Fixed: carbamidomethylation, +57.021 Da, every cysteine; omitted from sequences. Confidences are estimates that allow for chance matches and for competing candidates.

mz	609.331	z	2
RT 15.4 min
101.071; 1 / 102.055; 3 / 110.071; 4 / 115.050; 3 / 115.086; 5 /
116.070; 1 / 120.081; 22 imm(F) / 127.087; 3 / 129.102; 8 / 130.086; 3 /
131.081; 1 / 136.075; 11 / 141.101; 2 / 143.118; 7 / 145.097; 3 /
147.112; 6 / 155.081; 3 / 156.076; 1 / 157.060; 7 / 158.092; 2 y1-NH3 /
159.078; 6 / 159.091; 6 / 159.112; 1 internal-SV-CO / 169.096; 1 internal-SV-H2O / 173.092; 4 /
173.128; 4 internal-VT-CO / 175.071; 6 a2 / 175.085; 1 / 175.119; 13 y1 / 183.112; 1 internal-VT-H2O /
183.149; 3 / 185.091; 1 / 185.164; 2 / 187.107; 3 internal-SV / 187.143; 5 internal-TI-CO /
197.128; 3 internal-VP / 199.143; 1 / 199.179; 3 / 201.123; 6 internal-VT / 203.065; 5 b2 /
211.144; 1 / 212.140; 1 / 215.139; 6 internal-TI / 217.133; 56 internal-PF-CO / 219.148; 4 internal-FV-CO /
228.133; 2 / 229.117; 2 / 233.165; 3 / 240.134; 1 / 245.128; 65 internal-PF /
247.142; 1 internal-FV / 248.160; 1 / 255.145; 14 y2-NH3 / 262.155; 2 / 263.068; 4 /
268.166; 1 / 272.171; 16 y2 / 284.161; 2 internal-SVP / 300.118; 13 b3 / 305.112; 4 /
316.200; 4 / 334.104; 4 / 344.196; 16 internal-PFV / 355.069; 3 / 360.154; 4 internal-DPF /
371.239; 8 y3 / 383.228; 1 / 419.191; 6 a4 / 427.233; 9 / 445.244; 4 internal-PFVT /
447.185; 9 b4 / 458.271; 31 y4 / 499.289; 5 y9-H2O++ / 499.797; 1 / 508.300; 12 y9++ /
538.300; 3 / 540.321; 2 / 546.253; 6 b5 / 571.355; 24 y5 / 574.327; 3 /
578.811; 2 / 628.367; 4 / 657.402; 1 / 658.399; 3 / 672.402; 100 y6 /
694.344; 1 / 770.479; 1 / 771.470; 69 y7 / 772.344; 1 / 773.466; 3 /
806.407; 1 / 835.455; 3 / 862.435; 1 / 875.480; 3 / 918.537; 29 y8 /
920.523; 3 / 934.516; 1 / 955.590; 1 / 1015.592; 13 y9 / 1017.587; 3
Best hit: SDPFVTISVPR
Chance of being right: 0.99
Next best: nothing close
Share of listed intensity explained: 76%; Cleavages seen: 9 of 10; Residues whose order the peaks leave open: S1-D2

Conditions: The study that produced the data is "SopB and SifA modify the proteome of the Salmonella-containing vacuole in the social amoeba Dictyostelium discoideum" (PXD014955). Species in the dataset: Dictyostelium discoideum and Salmonella enterica subsp. enterica serovar Typhimurium str. 14028S. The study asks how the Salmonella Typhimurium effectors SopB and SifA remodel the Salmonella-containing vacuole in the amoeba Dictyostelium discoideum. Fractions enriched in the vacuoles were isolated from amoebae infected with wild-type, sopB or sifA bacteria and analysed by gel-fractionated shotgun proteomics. Sample conditions: fraction: gel slice 6. The protease used was trypsin. Fragment spectra were generated by HCD and measured on Q Exactive.